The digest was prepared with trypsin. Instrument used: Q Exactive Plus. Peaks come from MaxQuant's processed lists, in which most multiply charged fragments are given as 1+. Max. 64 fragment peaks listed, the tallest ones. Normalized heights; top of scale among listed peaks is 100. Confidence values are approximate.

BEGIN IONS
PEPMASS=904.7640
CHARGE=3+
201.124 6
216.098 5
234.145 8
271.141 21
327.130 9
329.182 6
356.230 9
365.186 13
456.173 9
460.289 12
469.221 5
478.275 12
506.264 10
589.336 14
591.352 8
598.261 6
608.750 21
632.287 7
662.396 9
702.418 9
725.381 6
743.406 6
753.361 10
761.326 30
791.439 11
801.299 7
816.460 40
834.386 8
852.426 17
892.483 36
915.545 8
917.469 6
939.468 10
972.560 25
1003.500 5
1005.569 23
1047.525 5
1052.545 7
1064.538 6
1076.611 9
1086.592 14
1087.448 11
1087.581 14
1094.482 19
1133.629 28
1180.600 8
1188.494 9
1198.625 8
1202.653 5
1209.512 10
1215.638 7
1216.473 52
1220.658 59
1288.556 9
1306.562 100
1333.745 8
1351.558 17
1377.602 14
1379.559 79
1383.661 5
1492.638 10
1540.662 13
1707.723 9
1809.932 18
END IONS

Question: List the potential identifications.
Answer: YPAHYEPGGDEYISGALTEALLMSK
Estimated confidence: very strong, 99%
Competing matches: none found

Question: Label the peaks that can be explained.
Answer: y2 at 234.145; y3 at 365.186; y4 at 478.275; y5 at 591.352; y6 at 662.396; y7 at 791.439; y8 at 892.483; y9 at 1005.569; y10 at 1076.611; y11 at 1133.629; y12 at 1220.658; y13 at 1333.745; b4 at 469.221; b5 at 632.287; b6 at 761.326; b10 at 1087.448; b11^2 at 608.750; b12 at 1379.559; b13 at 1492.638; b16 at 1707.723; y12-H2O at 1202.653; a12 at 1351.558; int. IS at 201.124; int. SGA at 216.098; int. PGGD at 327.130; int. ISGA at 329.182; int. PGGDE at 456.173; int. PAHYE at 598.261

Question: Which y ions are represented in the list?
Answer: y2, y3, y4, y5, y6, y7, y8, y9, y10, y11, y12 and y13.

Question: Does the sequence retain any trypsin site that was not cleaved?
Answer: No missed sites.